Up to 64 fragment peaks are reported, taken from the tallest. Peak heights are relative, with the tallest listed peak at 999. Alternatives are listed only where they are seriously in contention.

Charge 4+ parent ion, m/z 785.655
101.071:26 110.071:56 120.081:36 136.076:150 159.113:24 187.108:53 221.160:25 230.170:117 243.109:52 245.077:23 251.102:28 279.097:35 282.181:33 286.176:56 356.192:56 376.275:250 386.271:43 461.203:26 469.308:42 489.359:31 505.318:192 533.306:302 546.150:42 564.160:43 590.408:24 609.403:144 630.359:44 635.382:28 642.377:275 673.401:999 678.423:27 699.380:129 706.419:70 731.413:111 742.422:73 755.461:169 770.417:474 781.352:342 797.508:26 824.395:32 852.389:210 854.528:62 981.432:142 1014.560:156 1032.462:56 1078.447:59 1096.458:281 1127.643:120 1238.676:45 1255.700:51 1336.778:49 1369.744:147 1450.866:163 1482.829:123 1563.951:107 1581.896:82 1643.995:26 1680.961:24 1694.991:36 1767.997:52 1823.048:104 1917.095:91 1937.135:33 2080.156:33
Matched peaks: 101.071 is immonium Q | 110.071 is immonium H | 136.076 is immonium Y | 159.113 is internal SV-28 | 187.108 is internal SV | 230.170 is cleaved tag | 243.109 is internal NQ | 245.077 is internal ED | 251.102 is internal DY-28 | 279.097 is internal DY | 286.176 is internal SVV | 356.192 is internal LNQ | 376.275 is y1 | 386.271 is b1 | 469.308 is b2-64 | 505.318 is y2 | 533.306 is b2 | 564.160 is internal PC(triox)AED | 630.359 is b3 | 642.377 is y3 | 755.461 is y4 | 781.352 is b4 | 824.395 is a5 | 852.389 is b5 | 854.528 is y5 | 981.432 is b6 | 1014.560 is y6 | 1032.462 is b7-64 | 1078.447 is b7-18 | 1096.458 is b7 | 1127.643 is y7 | 1238.676 is y8-17 | 1255.700 is y8 | 1369.744 is y9 | 1482.829 is y10 | 1581.896 is y11 | 1680.961 is y12 | 1767.997 is y13
Best match: (tmt)-RM(ox)PC(triox)AEDYLSVVLNQLC(cam)VLHEK(tmt)
Estimated confidence: 80%
Lower-ranked matches: (tmt)-RMP(ox)C(triox)AEDYLSVVLNQLC(cam)VLHEK(tmt) (prob. 10%)
From protein: Albumin (ALB, P02768)
Location: 469-490
Protein's organism: Homo sapiens
Observed mass: 3138.591 Da

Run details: Species of origin: Homo sapiens. Sample details: material: esophageal biopsy; multiplexed: Barrett's esophagus, paired adjacent normal and non-Barrett's control biopsies. Protein cleavage by trypsin. Data acquired on Q Exactive HF-X. Charge deconvolution was applied to those fragments whose charge was readable.